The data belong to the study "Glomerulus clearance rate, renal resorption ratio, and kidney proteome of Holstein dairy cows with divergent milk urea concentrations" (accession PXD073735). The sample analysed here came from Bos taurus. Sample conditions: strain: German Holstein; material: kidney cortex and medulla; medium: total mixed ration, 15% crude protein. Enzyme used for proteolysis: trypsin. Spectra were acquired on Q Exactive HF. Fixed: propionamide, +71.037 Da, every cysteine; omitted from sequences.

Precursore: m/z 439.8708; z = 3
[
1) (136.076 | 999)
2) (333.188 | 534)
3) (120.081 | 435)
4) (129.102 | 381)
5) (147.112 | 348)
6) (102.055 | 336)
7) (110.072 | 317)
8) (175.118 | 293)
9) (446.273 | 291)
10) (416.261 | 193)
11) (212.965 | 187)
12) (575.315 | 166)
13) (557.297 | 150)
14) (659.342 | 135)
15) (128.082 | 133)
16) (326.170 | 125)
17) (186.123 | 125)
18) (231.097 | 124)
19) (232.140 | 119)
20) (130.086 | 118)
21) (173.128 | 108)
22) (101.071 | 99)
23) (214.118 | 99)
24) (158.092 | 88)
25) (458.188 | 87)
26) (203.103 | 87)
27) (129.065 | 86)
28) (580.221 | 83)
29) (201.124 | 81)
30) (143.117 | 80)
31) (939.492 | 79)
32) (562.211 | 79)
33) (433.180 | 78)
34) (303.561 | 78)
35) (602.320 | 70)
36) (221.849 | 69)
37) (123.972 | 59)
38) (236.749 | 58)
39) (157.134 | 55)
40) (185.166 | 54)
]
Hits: {"TEEGYYEITGR": "firm"}
Mass error: +1.6 ppm; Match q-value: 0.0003; Observed mass: 1316.591 Da; Stretches of unproven order: T1-E2, E3-Y5
Assigned peaks: {"imm(E)": 102.06, "imm(Y)": 136.08, "y1-NH3": 158.09, "y1": 175.12, "a2": 203.10, "b2": 231.10, "y2": 232.14, "y3": 333.19, "y4": 446.27, "b5-H2O": 562.21, "y5": 575.32, "b5": 580.22}